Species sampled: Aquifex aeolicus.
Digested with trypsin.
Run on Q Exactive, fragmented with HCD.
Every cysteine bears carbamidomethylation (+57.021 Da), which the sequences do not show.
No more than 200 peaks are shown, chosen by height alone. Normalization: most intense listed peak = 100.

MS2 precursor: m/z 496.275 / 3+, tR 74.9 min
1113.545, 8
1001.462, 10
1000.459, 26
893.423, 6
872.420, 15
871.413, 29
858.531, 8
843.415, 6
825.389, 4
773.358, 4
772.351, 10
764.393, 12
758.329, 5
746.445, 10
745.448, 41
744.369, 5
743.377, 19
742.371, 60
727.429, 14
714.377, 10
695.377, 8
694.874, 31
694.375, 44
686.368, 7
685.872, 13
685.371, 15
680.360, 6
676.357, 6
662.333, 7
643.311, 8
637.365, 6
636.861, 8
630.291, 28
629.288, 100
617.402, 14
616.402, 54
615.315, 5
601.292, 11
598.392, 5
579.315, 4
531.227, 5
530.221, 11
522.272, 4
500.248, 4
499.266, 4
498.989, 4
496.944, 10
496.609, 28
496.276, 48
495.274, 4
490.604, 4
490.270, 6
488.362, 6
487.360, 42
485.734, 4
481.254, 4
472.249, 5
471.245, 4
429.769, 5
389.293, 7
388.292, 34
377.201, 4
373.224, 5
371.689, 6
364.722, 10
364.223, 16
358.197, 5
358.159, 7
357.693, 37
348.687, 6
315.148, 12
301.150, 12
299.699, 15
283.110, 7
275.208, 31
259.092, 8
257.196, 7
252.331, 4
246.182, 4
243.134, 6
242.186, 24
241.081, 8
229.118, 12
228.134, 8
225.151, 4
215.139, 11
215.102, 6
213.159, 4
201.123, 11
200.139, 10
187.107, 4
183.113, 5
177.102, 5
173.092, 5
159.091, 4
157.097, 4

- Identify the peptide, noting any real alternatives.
  VDREELEEVLKK
Estimated confidence: 0.99
Also possible: none

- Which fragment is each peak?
  177.10 = b3-H2O++, 187.11 = a2+, 201.12 = internal-EV-CO, 213.16 = internal-VL, 215.10 = b2+, 215.14 = internal-EL-CO, 229.12 = internal-EV, 241.08 = internal-EE-H2O, 242.19 = internal-LK, 243.13 = internal-EL, 257.20 = y2-H2O+, 259.09 = internal-EE, 275.21 = y2+, 299.70 = y5-H2O++, 315.15 = b5++, 358.16 = internal-EEV, 364.22 = y6-H2O++, 364.72 = y6-H2O++ iso1, 371.69 = b6++, 373.22 = y6++, 388.29 = y3+, 389.29 = y3+ iso1, 429.77 = y7++, 471.25 = internal-LEEV, 472.25 = a4+, 487.36 = y4+, 488.36 = y4+ iso1, 490.27 = precursor-H2O+++, 490.60 = precursor-H2O+++ iso1, 496.28 = precursor+++, 496.61 = precursor+++ iso1, 496.94 = precursor+++ iso2, 500.25 = b4+, 530.22 = internal-DREE, 531.23 = internal-DREE iso1, 598.39 = y5-H2O+, 601.29 = a5+, 616.40 = y5+, 617.40 = y5+ iso1, 629.29 = b5+, 630.29 = b5+ iso1, 636.86 = y10++, 637.37 = y10++ iso1, 685.37 = y11-H2O++, 685.87 = y11-H2O++ iso1, 686.37 = y11-H2O++ iso2, 694.38 = y11++, 694.87 = y11++ iso1, 695.38 = y11++ iso2, 714.38 = a6+, 727.43 = y6-H2O+, 742.37 = b6+, 743.38 = b6+ iso1, 745.45 = y6+, 746.45 = y6+ iso1, 843.42 = a7+, 858.53 = y7+, 871.41 = b7+, 872.42 = b7+ iso1, 1000.46 = b8+, 1001.46 = b8+ iso1